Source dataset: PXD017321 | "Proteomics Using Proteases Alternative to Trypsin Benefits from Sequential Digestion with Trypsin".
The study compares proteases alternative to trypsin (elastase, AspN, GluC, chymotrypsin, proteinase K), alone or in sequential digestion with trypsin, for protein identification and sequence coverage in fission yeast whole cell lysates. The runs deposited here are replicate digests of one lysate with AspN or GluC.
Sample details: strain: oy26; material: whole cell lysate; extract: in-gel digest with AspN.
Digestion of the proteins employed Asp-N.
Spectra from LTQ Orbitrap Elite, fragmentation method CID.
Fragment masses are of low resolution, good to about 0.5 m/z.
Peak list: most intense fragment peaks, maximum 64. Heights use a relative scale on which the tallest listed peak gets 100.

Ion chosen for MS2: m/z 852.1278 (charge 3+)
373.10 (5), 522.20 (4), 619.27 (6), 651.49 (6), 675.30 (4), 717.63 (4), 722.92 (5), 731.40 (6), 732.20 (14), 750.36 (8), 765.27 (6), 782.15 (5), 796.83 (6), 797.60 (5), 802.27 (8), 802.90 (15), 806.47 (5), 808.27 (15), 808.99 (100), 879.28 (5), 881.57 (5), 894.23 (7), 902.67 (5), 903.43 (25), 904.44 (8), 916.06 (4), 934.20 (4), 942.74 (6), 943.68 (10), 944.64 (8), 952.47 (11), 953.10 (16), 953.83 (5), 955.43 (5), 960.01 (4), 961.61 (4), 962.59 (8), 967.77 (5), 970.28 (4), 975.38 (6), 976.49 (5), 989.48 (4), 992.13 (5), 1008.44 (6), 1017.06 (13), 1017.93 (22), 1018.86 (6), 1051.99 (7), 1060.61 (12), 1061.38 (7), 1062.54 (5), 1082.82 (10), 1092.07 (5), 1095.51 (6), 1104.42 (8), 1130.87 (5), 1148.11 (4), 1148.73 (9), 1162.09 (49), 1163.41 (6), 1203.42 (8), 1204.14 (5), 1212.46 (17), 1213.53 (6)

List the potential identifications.
1. MQIFVKTLTGKTITLEVESSDTI 0.99

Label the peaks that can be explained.
373.10 (b3); 522.20 (y5); 619.27 (b5); 731.40 (b13 2+); 750.36 (y7); 782.15 (b14 2+); 879.28 (y8); 903.43 (b16 2+); 943.68 (b17-H2O 2+ or b8-H2O); 952.47 (b17 2+); 961.61 (b8); 1017.06 (b18 2+); 1017.93 (y19 2+); 1060.61 (b19 2+); 1082.82 (y20-H2O 2+); 1148.11 (y21 2+); 1162.09 (b21 2+); 1203.42 (b22-H2O 2+ or y22-H2O 2+); 1212.46 (y22 2+ or b22 2+)

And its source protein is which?
Ubiquitin-ribosomal protein eL40A fusion protein (ubi1, P0CH06), residues 1 to 23 (other genes whose proteins hold it: 3).

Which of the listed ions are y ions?
y5, y7, y8, y19 and y21.